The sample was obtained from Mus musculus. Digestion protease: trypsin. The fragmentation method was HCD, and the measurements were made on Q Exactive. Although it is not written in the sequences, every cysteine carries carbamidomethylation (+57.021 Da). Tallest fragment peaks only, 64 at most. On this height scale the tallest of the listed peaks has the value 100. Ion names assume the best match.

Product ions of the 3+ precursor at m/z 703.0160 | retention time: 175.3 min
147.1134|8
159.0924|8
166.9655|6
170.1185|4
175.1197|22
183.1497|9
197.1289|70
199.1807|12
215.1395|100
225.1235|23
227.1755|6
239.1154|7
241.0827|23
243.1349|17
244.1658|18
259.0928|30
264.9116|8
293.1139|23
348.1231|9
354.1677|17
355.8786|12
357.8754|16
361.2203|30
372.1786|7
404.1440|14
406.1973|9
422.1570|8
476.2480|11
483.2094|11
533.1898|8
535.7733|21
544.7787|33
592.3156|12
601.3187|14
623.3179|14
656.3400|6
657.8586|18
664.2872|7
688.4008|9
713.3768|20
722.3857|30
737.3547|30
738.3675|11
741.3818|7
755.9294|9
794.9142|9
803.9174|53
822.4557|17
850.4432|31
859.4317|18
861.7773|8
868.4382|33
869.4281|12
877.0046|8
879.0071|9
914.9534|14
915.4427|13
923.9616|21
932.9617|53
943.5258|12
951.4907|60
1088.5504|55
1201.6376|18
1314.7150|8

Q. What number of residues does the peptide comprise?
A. Peptide length = 17 residues.

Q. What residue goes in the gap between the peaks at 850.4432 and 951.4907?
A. Here the gap is 101.0475, a match for threonine (T) with its residue mass of 101.0477.

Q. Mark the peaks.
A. [(175.1197, "y1"), (361.2203, "y3"), (476.2480, "y4"), (623.3179, "y5"), (737.3547, "y6"), (850.4432, "y7"), (951.4907, "y8"), (1088.5504, "y9"), (544.7787, "y9^2+"), (1201.6376, "y10"), (601.3187, "y10^2+"), (1314.7150, "y11"), (657.8586, "y11^2+"), (722.3857, "y12^2+"), (803.9174, "y13^2+"), (868.4382, "y14^2+"), (932.9617, "y15^2+"), (243.1349, "b2"), (372.1786, "b3"), (664.2872, "b5"), (535.7733, "y9-H2O^2+"), (592.3156, "y10-H2O^2+"), (713.3768, "y12-H2O^2+"), (794.9142, "y13-H2O^2+"), (859.4317, "y14-H2O^2+"), (923.9616, "y15-H2O^2+"), (225.1235, "b2-H2O"), (354.1677, "b3-H2O"), (483.2094, "b4-H2O"), (215.1395, "a2"), (199.1807, "int. LL-CO"), (227.1755, "int. LL"), (239.1154, "int. HT"), (241.0827, "int. EE-H2O"), (259.0928, "int. EE"), (293.1139, "int. EY"), (404.1440, "int. EEY-H2O"), (406.1973, "int. YEL"), (422.1570, "int. EEY")]

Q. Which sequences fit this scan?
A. EIEEYELLHTLNFDSVR
How sure: 99%

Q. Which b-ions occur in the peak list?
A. b2, b3 and b5.